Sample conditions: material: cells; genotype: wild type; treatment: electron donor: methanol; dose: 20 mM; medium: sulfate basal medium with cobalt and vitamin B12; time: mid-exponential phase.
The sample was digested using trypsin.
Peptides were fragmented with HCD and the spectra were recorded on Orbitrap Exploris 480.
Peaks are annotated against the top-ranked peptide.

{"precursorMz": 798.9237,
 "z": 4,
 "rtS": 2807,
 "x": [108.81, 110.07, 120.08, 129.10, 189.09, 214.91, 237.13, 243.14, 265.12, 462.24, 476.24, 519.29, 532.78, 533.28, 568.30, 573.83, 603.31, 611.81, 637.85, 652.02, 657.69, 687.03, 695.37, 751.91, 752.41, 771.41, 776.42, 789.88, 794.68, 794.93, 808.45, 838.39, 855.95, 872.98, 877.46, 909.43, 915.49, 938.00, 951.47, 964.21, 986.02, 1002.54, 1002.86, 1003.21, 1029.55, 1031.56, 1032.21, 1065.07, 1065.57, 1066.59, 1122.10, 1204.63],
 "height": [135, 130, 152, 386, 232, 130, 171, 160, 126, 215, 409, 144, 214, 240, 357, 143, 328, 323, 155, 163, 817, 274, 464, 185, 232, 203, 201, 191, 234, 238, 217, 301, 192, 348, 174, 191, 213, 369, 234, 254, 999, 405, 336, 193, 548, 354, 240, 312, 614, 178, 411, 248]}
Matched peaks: 986.02: y18²⁺ | 657.69: y18³⁺ | 1065.57: y20²⁺ M+1 | 1029.55: y19²⁺ | 695.37: y13²⁺ | 476.24: b8²⁺ | 129.10: y1-H2O | 568.30: b10²⁺ | 872.98: y16²⁺ | 611.81: b11²⁺ | 1065.07: y20²⁺ | 838.39: b7 | 1204.63: b11-H2O | 533.28: b9²⁺ M+1 | 951.47: b8 | 752.41: y14²⁺ M+1 | 189.09: b2 | 808.45: y15²⁺ | 532.78: b9²⁺ | 776.42: y7 | 751.91: y14²⁺ | 243.14: int. EL | 637.85: y12²⁺ | 120.08: imm F | 573.83: y10²⁺ | 110.07: imm H
Call: TSDFLHHLLASPEELLDAGLKESLRSEGK (prob. 90%)
Molecular formula: C140H226N38O47; Calculated monoisotopic mass: 3191.6463 Da; Matched intensity: 59%; Cleavages seen: 13 of 28; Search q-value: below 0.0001; Protein match: Uncharacterized protein (C3Y92_07960, A0A4P6HPR6); Residues whose order the peaks leave open: T1-S2, D3-H7, P12-E13, A18-G19, L20-E22, S23-K29